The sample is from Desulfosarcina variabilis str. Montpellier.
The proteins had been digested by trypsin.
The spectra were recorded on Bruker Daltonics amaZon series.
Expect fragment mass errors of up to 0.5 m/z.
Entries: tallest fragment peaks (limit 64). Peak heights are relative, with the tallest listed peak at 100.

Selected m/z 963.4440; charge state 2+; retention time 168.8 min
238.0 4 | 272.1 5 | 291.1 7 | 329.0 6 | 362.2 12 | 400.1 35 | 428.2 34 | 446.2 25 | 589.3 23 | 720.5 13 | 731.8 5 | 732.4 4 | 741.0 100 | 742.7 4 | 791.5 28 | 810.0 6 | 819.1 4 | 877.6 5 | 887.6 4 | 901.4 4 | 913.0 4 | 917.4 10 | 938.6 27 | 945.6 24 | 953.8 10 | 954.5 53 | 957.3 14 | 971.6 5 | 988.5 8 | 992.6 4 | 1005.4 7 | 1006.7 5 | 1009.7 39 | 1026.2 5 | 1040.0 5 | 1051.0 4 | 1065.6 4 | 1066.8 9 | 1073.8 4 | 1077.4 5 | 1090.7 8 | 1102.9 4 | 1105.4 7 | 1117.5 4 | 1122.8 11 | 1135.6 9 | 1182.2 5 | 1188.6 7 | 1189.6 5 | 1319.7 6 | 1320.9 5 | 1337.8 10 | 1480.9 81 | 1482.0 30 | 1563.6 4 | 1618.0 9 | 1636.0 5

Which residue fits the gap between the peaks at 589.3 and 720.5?
Gap 131.2: methionine (M), residue mass 131.0.

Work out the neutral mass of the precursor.
1924.873 Da, where the mass equals 2 times (m/z − 1.00728).

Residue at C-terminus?
Lysine (K).

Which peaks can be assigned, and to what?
{"362.2": "y4", "589.3": "y6 +NL", "720.5": "y7 +M", "791.5": "y8 +A", "938.6": "y9 +F", "1009.7": "y10 +A", "1122.8": "y11 +L", "1480.9": "y14 +PTC(cam)", "741.0": "y14^2", "819.1": "y16^2 +GV", "446.2": "b4", "917.4": "b8", "988.5": "b9 +A", "1135.6": "b10 +F", "1337.8": "b12 +AM", "1636.0": "b15 +NLA", "992.6": "y10-17", "272.1": "b2-18", "428.2": "b4-18", "1117.5": "b10-18", "1188.6": "b11-18", "1319.7": "b12-18", "1618.0": "b15-18", "954.5": "prec-18^2", "1189.6": "b11-18 isotope", "1320.9": "b12-18 isotope", "1482.0": "y14 isotope"}

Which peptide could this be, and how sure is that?
EC(cam)GVPTC(cam)LAFAMNLASGK 0.99

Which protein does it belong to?
Corrinoid/iron-sulfur protein large subunit (DSCO28_59720, A0A5K7ZZ20, Desulfosarcina ovata), residues 19 to 36 (not unique: other genes encoding it, 1).